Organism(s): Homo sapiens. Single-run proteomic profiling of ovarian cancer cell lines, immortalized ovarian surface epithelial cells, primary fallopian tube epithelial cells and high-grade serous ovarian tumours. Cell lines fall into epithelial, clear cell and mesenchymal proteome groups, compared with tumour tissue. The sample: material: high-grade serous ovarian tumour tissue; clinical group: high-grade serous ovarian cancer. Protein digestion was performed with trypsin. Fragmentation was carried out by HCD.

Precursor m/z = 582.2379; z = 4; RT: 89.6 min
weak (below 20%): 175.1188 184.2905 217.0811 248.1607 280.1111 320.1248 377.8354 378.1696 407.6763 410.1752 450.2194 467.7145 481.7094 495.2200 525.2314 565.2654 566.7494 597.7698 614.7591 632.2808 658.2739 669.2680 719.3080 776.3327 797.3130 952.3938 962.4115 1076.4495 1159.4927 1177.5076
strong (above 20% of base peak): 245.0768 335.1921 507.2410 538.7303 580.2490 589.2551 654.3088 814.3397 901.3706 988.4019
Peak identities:
217.08,a2+
245.08,b2+
248.16,y2+
320.12,internal-FGD
335.19,y3+
407.68,y7++
450.22,y4+
481.71,b8++
495.22,b4+
507.24,y5+
538.73,b9++
580.25,b10-H2O++
589.26,b10++
632.28,b5+
654.31,y6+
669.27,b11++
719.31,b6+
776.33,b7+
797.31,y7-NH3+
814.34,y7+
901.37,y8+
962.41,b8+
988.40,y9+
1076.45,b9+
1159.49,b10-H2O+
1177.51,b10+
Putative peptide: DELHHSGWNTC[Carbamidomethyl]SSC[Carbamidomethyl]FGDSTK picked at isotope +1
Match confidence: 0.90
Modified residues: carbamidomethylation on C11 and carbamidomethylation on C14 | Chemical formula: C95H137N29O36S2 | Calculated monoisotopic mass: 2323.9222 Da | Share of listed intensity explained: 83% | Organism: Homo sapiens | Observed mass: 2324.922 Da (M+1 peak) | Order taken from the database: D1-E2, L3-H4, T19-K20